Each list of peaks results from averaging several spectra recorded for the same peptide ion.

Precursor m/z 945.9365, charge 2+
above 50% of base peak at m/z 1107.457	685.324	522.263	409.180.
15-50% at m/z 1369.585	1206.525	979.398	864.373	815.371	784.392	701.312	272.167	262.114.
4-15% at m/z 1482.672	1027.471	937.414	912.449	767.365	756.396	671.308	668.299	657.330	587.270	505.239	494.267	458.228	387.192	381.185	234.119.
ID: NFFIYVQDYNEADPR
ID confidence: confident
Modifications: none; Elemental formula: C87H119N21O27; Calculated monoisotopic mass: 1889.8584 Da; Backbone bonds with an ion: 12 of 14; Residues whose order the peaks leave open: N1-F2, P14-R15
Interpreted peaks: y2 = 272.167, y3 = 387.192, y4 = 458.228, y5 = 587.270, y6 = 701.312, y7 = 864.373, y8 = 979.398, y9 = 1107.457, y10 = 1206.525, y11 = 1369.585, y12 = 1482.672, y13^2 = 815.371, b2 = 262.114, b3 = 409.180, b4 = 522.263, b5 = 685.324, b6 = 784.392, b7 = 912.449, b8 = 1027.471, b4-NH3 = 505.239, b5-NH3 = 668.299, b6-NH3 = 767.365, a2 = 234.119, a3 = 381.185, a4 = 494.267, a5 = 657.330, a6 = 756.396, precursor-NH3^2 = 937.414

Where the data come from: The biological source of the sample is Zea mays. Fragmentation = CID.